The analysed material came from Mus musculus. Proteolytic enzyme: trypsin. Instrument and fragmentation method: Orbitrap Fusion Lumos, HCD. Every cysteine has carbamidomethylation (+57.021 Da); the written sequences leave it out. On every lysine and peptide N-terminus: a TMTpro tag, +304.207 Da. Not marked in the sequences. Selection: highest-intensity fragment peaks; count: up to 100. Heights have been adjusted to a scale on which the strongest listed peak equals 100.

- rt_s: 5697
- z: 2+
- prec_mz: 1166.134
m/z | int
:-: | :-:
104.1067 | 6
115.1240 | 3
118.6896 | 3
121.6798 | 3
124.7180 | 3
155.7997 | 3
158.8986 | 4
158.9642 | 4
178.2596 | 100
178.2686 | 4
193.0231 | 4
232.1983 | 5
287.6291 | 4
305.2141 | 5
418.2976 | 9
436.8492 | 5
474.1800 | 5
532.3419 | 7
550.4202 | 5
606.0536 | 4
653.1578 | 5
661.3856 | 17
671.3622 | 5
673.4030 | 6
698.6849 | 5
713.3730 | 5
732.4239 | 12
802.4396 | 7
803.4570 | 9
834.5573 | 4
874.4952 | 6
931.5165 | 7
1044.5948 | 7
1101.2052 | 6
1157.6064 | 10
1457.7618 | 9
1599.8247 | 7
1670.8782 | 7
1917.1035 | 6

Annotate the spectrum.
tag ion (305.2141), b1 (418.2976), b2 (532.3419), b3 (661.3856), y6 (673.4030), b4 (732.4239), y7 (802.4396), b5 (803.4570), b6 (874.4952), b7 (931.5165), b8 (1044.5948), prec-NH3^2+ (1157.6064), y14 (1457.7618), y16 (1599.8247), y17 (1670.8782)

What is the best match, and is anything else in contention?
LNEAAAGLNQAATELVQASR (confidence 99%)

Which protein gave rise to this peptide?
Talin-1 (Tln1, P26039), residues 1242 to 1261.

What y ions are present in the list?
y6, y7, y14, y16 and y17.

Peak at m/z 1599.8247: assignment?
The identity of the m/z 1599.8247 peak is y16: the last 16 residues (AAGLNQAATELVQASR), charge 1+.

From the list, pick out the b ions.
b1, b2, b3, b4, b5, b6, b7 and b8.